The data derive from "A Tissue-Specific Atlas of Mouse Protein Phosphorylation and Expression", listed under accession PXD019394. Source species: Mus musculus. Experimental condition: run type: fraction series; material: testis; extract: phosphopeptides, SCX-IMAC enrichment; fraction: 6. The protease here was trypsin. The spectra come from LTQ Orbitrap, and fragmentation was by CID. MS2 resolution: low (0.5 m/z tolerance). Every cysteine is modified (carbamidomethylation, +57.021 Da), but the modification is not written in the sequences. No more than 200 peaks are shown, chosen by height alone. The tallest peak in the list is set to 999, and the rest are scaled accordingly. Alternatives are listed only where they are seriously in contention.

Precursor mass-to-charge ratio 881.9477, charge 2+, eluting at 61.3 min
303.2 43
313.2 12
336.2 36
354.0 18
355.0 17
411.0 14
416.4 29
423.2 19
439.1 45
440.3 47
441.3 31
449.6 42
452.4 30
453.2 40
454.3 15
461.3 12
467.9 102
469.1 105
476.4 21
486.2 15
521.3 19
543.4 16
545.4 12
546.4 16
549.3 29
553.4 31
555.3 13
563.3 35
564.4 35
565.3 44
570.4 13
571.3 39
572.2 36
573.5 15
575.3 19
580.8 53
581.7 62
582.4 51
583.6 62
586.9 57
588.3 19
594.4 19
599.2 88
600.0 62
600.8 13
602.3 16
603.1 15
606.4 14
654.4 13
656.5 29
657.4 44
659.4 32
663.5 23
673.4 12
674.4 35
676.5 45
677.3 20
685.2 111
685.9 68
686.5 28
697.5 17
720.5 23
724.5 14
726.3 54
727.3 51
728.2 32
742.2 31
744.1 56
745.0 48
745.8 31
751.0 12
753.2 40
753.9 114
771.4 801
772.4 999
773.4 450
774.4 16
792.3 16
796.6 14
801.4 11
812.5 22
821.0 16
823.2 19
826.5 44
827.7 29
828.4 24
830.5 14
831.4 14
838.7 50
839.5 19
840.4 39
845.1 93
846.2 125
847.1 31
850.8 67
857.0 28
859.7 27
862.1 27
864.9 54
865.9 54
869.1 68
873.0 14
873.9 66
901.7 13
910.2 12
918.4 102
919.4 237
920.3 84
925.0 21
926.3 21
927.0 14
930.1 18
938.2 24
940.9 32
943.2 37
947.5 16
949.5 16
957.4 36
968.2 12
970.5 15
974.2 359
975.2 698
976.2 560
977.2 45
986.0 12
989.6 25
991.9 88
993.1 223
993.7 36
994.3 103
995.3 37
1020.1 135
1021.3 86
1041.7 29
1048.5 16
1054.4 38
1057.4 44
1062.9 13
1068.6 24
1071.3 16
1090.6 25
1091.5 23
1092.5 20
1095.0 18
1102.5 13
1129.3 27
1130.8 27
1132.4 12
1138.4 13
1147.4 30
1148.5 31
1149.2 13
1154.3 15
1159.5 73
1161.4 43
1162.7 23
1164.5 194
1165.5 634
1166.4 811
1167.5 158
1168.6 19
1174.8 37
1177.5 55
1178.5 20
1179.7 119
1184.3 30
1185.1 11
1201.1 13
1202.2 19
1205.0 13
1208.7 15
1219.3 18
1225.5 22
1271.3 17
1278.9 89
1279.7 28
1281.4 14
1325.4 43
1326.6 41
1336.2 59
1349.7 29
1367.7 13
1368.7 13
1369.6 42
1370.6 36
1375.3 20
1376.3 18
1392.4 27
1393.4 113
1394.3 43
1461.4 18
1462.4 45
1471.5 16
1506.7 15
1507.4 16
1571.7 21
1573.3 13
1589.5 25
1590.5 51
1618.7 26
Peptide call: [-17.0265]-QTLLFSATFPEEIQR, 0.90
Chemical formula: C81H123N19O25
Monoisotopic mass: 1761.8938 Da
Mass error: -7.3 ppm
Intensity explained: 11%
Bond coverage: 7 of 14
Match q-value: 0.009
Source protein: ATP-dependent RNA helicase DDX4 (Ddx4, Q61496)
Location: 449-463
Precursor neutral mass: 1761.881 Da
Labelled peaks:
- y2, 303.2
- y5, 674.4
- y6, 771.4
- y7, 918.4
- y9, 1090.6
- y10, 1177.5
- b4, 439.1
- b8, 845.1
- y10-H2O, 1159.5
- b7-H2O, 726.3
- b8-NH3, 828.4
- b14-NH3, 1571.7
- y10+i, 1178.5